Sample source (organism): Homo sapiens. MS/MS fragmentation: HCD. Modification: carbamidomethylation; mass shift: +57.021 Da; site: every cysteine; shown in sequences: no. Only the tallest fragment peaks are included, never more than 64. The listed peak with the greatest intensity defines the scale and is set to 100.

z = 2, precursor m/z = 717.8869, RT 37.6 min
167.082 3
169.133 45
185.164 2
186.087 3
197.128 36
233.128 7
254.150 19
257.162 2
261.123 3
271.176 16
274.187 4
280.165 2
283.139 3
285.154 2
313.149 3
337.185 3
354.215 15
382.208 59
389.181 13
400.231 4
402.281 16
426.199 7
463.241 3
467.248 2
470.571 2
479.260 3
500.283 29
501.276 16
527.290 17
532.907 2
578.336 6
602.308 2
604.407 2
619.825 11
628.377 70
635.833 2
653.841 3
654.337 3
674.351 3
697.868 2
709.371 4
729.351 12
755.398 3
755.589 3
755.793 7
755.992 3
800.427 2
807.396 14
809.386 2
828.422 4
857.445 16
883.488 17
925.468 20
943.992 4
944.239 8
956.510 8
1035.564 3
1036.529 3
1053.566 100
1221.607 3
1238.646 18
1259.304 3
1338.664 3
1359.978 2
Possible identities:
#1 PVGQPVGGDPEVRK [near certain]
PTMs: none
Elemental formula: C62H103N19O20
Monoisotopic mass: 1433.7627 Da
Matched intensity: 67%
Backbone bonds with an ion: 8 of 13
From protein: SHC-transforming protein 1 (SHC1, P29353)
Position in protein: 395-408
Organism: Homo sapiens
Neutral mass: 1433.759 Da
Stretches of unproven order: P1-V2, G8-D9, P10-E11, V12-K14
Matched peaks:
- 402.281: y3 +VRK
- 628.377: y5 +PE
- 800.427: y7 +GD
- 857.445: y8 +G
- 956.510: y9 +V
- 1053.566: y10 +P
- 527.290: y10++
- 1238.646: y12 +GQ
- 619.825: y12++
- 197.128: b2 +PV
- 254.150: b3 +G
- 382.208: b4 +Q
- 479.260: b5 +P
- 807.396: b9
- 1035.564: y10-H2O
- 635.833: b13-H2O++
- 169.133: a2
- 354.215: a4
- 709.371: parent-NH3++
- 186.087: int GQ
- 283.139: int GQP
- 285.154: int VGQ
- 426.199: int PVGGD